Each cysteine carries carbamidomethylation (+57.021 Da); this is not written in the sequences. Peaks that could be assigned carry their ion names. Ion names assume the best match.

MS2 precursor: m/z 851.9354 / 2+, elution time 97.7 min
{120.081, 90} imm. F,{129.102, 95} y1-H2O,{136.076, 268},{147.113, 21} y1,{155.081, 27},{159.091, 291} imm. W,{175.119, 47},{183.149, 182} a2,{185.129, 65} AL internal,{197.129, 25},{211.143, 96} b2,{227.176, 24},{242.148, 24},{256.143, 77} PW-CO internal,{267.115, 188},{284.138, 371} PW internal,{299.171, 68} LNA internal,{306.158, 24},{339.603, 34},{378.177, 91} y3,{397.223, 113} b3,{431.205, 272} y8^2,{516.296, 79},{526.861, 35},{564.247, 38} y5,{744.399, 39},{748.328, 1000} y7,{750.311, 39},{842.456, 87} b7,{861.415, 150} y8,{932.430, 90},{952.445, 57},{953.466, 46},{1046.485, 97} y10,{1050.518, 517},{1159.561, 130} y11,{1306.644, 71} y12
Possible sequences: {"LPWFLNALPSADCAK": "almost certain"}
Elemental formula: C79H119N19O21S | Calculated mass: 1701.8549 Da | Intensity explained: 69% | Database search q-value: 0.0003 | Neutral mass: 1701.856 Da | Order taken from the database: L1-P2, N6-A7, P9-S10, A11-D12, C13-A14

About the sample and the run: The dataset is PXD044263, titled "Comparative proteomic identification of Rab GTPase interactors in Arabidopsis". Species sampled: Arabidopsis thaliana. Experimental condition: strain: Col-0; material: roots; treatment: naphthyl acetic acid; dose: 5 µM; time: 3 days after treatment (17 days growth); medium: 0.3x Murashige and Skoog, 1% sucrose, liquid; extract: anti-GFP co-immunoprecipitation of crosslinked microsomes. enzyme=trypsin. The mass spectrometer was Q Exactive.